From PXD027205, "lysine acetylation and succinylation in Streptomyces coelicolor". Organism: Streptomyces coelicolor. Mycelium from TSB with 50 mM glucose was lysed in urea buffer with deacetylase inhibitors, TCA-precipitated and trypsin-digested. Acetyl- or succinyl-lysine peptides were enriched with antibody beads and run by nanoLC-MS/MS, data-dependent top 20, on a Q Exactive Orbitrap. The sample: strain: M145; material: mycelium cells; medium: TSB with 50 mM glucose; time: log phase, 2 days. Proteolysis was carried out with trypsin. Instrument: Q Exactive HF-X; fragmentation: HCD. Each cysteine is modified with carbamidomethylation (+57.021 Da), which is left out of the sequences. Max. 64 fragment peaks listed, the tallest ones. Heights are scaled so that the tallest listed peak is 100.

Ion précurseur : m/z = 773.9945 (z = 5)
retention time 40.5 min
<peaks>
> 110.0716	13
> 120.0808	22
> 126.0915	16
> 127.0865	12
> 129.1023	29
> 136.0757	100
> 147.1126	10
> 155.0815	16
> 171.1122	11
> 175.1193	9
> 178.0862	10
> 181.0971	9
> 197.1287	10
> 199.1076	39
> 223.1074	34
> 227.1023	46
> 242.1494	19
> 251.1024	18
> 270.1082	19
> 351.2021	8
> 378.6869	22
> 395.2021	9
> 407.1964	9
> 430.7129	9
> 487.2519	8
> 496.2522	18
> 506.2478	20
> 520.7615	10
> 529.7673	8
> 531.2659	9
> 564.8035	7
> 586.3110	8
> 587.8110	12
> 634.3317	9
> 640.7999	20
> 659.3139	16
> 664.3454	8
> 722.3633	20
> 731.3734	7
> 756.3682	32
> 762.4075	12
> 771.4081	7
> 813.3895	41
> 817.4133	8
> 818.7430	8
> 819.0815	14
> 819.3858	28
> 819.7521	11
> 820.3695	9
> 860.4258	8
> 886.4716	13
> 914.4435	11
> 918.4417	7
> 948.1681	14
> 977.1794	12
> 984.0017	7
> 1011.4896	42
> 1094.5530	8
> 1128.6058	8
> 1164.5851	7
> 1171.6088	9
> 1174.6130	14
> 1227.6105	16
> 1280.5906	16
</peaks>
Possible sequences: {"AGLPEPVK[+43.0058]HEPTLPGPVFAAHFHLPGDPTGPYTYGR": "long shot, 35%"}
Peak assignments:
<peaks>
> 110.0716	13 "imm(H)"
> 120.0808	22 "imm(F)"
> 126.0915	16 "?"
> 127.0865	12 "internal PG-CO"
> 129.1023	29 "?"
> 136.0757	100 "imm(Y)"
> 147.1126	10 "?"
> 155.0815	16 "internal PG"
> 171.1122	11 "internal GL"
> 175.1193	9 "y1"
> 178.0862	10 "?"
> 181.0971	9 "internal PT-H2O"
> 197.1287	10 "internal PV"
> 199.1076	39 "internal PT"
> 223.1074	34 "?"
> 227.1023	46 "internal PE"
> 242.1494	19 "b3"
> 251.1024	18 "?"
> 270.1082	19 "internal PGD"
> 351.2021	8 "internal PGPV"
> 378.6869	22 "y6++"
> 395.2021	9 "y3"
> 407.1964	9 "y7++"
> 430.7129	9 "?"
> 487.2519	8 "?"
> 496.2522	18 "y4"
> 506.2478	20 "y9++"
> 520.7615	10 "?"
> 529.7673	8 "?"
> 531.2659	9 "?"
> 564.8035	7 "?"
> 586.3110	8 "?"
> 587.8110	12 "?"
> 634.3317	9 "internal PVK[+43.0058]HE"
> 640.7999	20 "y12++"
> 659.3139	16 "y5"
> 664.3454	8 "?"
> 722.3633	20 "?"
> 731.3734	7 "?"
> 756.3682	32 "y6"
> 762.4075	12 "?"
> 771.4081	7 "?"
> 813.3895	41 "y7"
> 817.4133	8 "?"
> 818.7430	8 "y23+++"
> 819.0815	14 "y23+++ M+1"
> 819.3858	28 "?"
> 819.7521	11 "?"
> 820.3695	9 "?"
> 860.4258	8 "?"
> 886.4716	13 "?"
> 914.4435	11 "y8"
> 918.4417	7 "?"
> 948.1681	14 "?"
> 977.1794	12 "?"
> 984.0017	7 "?"
> 1011.4896	42 "y9"
> 1094.5530	8 "?"
> 1128.6058	8 "?"
> 1164.5851	7 "?"
> 1171.6088	9 "?"
> 1174.6130	14 "?"
> 1227.6105	16 "y23++"
> 1280.5906	16 "y12"
</peaks>